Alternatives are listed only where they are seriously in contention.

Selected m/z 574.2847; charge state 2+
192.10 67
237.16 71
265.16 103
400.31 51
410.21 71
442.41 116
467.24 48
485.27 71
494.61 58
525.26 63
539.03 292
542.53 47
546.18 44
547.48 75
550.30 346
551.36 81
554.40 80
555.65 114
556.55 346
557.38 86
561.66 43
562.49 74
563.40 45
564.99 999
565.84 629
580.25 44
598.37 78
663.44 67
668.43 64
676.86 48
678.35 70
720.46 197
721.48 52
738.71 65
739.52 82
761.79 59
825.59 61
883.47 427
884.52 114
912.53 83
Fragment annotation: 237.16 a2, 265.16 b2, 400.31 a3, 410.21 b3-H2O, 442.41 y8++, 467.24 b4-H2O, 485.27 b4, 550.30 y5, 551.36 y5 13C, 564.99 precursor-H2O++, 580.25 b5-H2O, 598.37 b5, 663.44 y6, 720.46 y7, 721.48 y7 13C, 883.47 y8, 884.52 y8 13C
What it could be:
* YTYGISTNTK, 90%
Mods: none | Formula: C51H78N12O18 | Monoisotopic mass: 1146.5557 Da | Mass error: -0.7 ppm | Cleavages seen: 4 of 9 | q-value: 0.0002

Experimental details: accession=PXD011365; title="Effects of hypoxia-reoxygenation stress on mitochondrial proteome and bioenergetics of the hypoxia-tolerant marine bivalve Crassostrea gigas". Taxonomy: Magallana gigas. Sample conditions: material: gill mitochondria; extract: phosphoprotein-enriched mitochondrial proteins. Cleaved with trypsin. MS2 resolution: low (0.5 m/z tolerance).